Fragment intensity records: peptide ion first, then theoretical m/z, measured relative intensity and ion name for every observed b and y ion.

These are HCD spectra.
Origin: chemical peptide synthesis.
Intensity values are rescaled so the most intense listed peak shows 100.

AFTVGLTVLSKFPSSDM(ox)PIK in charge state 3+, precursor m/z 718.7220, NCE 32
- 147.113 : 12 y1
- 219.113 : 58 b2
- 320.160 : 43 b3
- 357.250 : 22 y3
- 419.229 : 3 b4
- 445.718 : 17 y8^2
- 504.285 : 17 y4
- 519.252 : 6 y9^2
- 583.300 : 6 y10^2
- 619.312 : 2 y5
- 626.816 : 6 y11^2
- 683.358 : 11 y12^2
- 706.344 : 9 y6
- 732.892 : 10 y13^2
- 783.416 : 21 y14^2
- 789.451 : 2 b8
- 793.376 : 14 y7
- 839.958 : 8 y15^2
- 868.469 : 62 y16^2
- 890.429 : 100 y8
- 918.003 : 20 y17^2
- 968.527 : 31 y18^2
- 1037.497 : 36 y9
- 1165.592 : 12 y10
- 1252.624 : 21 y11
- 1365.708 : 13 y12

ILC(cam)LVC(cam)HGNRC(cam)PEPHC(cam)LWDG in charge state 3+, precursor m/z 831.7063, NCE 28
- 191.066 : 17 y2
- 227.175 : 68 b2
- 377.146 : 33 y3
- 387.206 : 100 b3
- 500.290 : 23 b4
- 787.319 : 21 y6
- 799.335 : 15 y13^2
- 805.373 : 61 b13^2
- 867.865 : 26 y14^2
- 884.372 : 47 y7
- 896.448 : 10 b7
- 922.429 : 49 b15^2
- 947.880 : 44 y15^2
- 997.414 : 35 y16^2
- 1002.445 : 34 b16^2
- 1053.956 : 26 y17^2
- 1058.987 : 18 b17^2
- 1110.467 : 13 y9
- 1133.972 : 91 y18^2
- 1190.514 : 16 y19^2

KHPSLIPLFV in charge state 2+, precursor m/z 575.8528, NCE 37
- 118.086 : 16 y1
- 265.155 : 100 y2
- 266.161 : 46 b2
- 282.169 : 1 b5^2
- 338.711 : 5 b6^2
- 363.214 : 9 b3
- 378.239 : 13 y3
- 387.237 : 32 b7^2
- 443.779 : 4 b8^2
- 450.246 : 2 b4
- 475.292 : 17 y4
- 517.313 : 1 b9^2
- 563.330 : 11 b5
- 588.376 : 1 y5
- 676.414 : 42 b6
- 773.467 : 7 b7
- 885.544 : 1 y8
- 886.551 : 28 b8
- 1033.619 : 3 b9

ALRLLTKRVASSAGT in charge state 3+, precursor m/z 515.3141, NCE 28
- 120.066 : 41 y1
- 177.087 : 29 y2
- 185.128 : 1 b2
- 248.124 : 1 y3
- 284.202 : 1 b5^2
- 334.726 : 1 b6^2
- 335.156 : 1 y4
- 341.230 : 1 b3
- 422.188 : 1 y5
- 476.824 : 2 b8^2
- 526.359 : 1 b9^2
- 561.877 : 4 b10^2
- 567.398 : 1 b5
- 605.393 : 4 b11^2
- 648.909 : 20 b12^2
- 684.428 : 100 b13^2
- 712.938 : 93 b14^2
- 748.395 : 1 y8

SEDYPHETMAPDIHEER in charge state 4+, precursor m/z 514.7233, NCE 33
- 175.119 : 21 y1
- 217.082 : 65 b2
- 217.106 : 3 y3^2
- 285.635 : 77 y4^2
- 304.162 : 25 y2
- 332.109 : 18 b3
- 342.177 : 100 y5^2
- 399.691 : 7 y6^2
- 433.204 : 47 y3
- 448.217 : 88 y7^2
- 483.736 : 22 y8^2
- 488.889 : 51 y12^3
- 521.240 : 79 y13^3
- 549.256 : 6 y9^2
- 570.263 : 69 y4
- 575.595 : 8 y14^3
- 599.780 : 7 y10^2
- 613.937 : 26 y15^3
- 656.951 : 6 y16^3
- 683.347 : 28 y5
- 732.830 : 17 y12^2
- 781.357 : 12 y13^2
- 798.374 : 16 y6
- 895.427 : 61 y7
- 966.464 : 14 y8
- 1097.504 : 6 y9
- 1161.452 : 4 b10
- 1198.552 : 4 y10
- 1327.595 : 4 y11

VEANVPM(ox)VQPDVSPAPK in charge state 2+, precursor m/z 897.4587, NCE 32
- 147.113 : 2 y1
- 229.118 : 40 b2
- 244.166 : 25 y2
- 300.155 : 17 b3
- 315.203 : 2 y3
- 412.255 : 23 y4
- 414.198 : 67 b4
- 499.287 : 23 y5
- 513.267 : 32 b5
- 598.356 : 20 y6
- 610.320 : 1 b6
- 641.329 : 48 y12^2
- 690.863 : 4 y13^2
- 713.383 : 3 y7
- 757.355 : 2 b7
- 810.436 : 65 y8
- 856.423 : 2 b8
- 938.494 : 11 y9
- 984.482 : 2 b9
- 1037.563 : 16 y10
- 1184.598 : 5 y11
- 1281.651 : 100 y12
- 1380.719 : 3 y13

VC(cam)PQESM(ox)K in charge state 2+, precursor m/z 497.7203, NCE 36
- 147.113 : 38 y1
- 260.106 : 42 b2
- 294.148 : 7 y2
- 368.171 : 38 y6^2
- 381.180 : 24 y3
- 510.223 : 21 y4
- 638.281 : 8 y5
- 735.334 : 100 y6